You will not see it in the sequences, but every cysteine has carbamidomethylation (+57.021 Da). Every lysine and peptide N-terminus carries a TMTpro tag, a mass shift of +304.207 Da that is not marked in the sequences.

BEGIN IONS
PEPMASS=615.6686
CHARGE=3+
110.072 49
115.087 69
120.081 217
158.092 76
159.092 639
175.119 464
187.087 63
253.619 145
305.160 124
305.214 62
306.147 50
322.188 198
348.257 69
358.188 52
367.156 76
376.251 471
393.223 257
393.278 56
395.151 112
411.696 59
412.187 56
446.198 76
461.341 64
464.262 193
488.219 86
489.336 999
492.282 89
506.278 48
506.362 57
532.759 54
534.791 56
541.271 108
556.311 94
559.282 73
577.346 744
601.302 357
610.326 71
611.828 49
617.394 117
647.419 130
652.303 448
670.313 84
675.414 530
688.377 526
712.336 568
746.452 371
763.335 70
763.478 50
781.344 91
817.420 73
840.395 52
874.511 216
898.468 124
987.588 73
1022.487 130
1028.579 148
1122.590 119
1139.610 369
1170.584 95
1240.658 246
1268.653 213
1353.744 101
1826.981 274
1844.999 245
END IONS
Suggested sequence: ALWAQLQELAAFR with an aluminium ion in place of three protons (+23.958 Da) (unlocalised), very likely, 90%
Protein's organism: Python bivittatus | Neutral mass: 1843.984 Da
Fragment assignments: immonium F 120.081, y(1)-17 158.092, immonium W 159.092, y(1) 175.119, y(2)-17 305.160, intact tag 305.214, y(2) 322.188, a(1) 348.257, b(1) 376.251, y(3) 393.223, LQE[Cation:Al] internal 395.151, a(2) 461.341, y(4) 464.262, b(2) 489.336, y(9)-18^2 541.271, y(5) 577.346, a(3) 647.419, b(3) 675.414, y(6)-18 712.336, b(4) 746.452, y(7)-18 840.395, b(5) 874.511, b(6) 987.588, y(10) 1170.584, a(8) 1240.658, b(8) 1268.653, precursor 1844.999

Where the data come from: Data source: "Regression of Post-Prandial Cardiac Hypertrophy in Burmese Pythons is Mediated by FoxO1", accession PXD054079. Biological source: Python bivittatus. Sample details: material: heart ventricle tissue; mixed: pooled feeding timepoints (TMT multiplex). Digestion protease: trypsin. The mass spectrometer was Q Exactive HF-X. Where isotope peaks gave a fragment's charge, it was converted to its singly charged m/z.